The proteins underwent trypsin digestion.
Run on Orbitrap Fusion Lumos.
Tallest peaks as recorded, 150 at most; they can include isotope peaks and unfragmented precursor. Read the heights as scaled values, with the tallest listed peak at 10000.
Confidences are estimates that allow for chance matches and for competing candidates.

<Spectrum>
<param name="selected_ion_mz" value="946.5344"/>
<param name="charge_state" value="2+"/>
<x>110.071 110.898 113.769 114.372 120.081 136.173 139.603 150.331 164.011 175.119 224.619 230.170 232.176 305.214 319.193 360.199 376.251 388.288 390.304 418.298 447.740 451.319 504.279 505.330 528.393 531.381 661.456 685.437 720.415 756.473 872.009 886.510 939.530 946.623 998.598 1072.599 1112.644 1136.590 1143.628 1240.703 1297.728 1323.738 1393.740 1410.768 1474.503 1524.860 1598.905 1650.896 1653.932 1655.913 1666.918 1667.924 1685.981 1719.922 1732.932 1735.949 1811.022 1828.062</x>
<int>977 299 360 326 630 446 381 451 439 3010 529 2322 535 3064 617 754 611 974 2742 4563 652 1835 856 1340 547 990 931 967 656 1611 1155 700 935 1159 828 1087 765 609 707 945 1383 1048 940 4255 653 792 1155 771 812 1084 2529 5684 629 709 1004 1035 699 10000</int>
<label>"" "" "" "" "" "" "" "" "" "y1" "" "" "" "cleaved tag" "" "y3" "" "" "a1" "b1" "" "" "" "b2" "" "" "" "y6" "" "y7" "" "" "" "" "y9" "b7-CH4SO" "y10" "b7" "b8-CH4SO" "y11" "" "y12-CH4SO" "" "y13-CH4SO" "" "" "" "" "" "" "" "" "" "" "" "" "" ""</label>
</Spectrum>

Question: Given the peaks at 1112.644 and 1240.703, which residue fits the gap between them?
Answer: For a gap of 128.059, the match is glutamine (Q), with residue mass 128.059.

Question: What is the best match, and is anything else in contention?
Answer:
- (tmtpro)-ISM(ox)QNLEALLVANR, probability 99%